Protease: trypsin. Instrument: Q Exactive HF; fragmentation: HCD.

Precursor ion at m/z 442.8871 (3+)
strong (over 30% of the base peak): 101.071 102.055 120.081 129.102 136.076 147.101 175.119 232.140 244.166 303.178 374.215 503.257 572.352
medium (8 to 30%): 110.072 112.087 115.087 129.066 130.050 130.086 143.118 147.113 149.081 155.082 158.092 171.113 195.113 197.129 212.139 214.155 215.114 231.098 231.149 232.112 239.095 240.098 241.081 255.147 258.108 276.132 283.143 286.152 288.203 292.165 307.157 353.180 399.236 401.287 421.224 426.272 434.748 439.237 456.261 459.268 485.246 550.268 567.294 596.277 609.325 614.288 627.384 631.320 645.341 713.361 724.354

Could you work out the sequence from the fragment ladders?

Precursor neutral mass is 1325.639 Da (m/z 442.8871, charge state 3+).

The y series is read from the C-terminus and starts from water plus a proton (19.018):
y1 175.119: +156.101 = R
y2 232.140: +57.021 = G
y3 303.178: +71.038 = A
y4 374.215: +71.037 = A
y5 503.257: +129.042 = E
y6 631.320: +128.063 = Q
From the final y ion to the full peptide (MH+): 695.33 = an unresolved gap

Starting from a proton (1.007), the b series reads from the N-terminus:
b2 292.165: +291.158 = possibly K + Y (order not shown)
b3 439.237: +147.072 = F
b4 567.294: +128.057 = Q

Joining the ladders at b 567.294 and y 631.320: 129.04 = E

Sequence with mass gaps: [291.158]FQEQEAAGR.

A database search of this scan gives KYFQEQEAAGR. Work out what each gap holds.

KY accounts for the 291.158 gap (calc. 291.158).
Whole peptide: calculated 1325.636 Da, measured 1325.639.

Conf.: 0.99
Peak annotations: y1 175.119, y2 232.140, y3 303.178, y4 374.215, y5 503.257, y6 631.320, b2 292.165, b3 439.237, b4 567.294, y1-NH3 158.092, y2-NH3 215.114, y3-NH3 286.152, y5-H2O 485.246, y6-NH3 614.288, y6-H2O(2+) 307.157, b3-H2O 421.224, b4-NH3 550.268, int. AG 129.066, int. QE-H2O 240.098, int. QE 258.108, imm Q 101.071, imm E 102.055, imm R-NH3 112.087, imm F 120.081, imm Y 136.076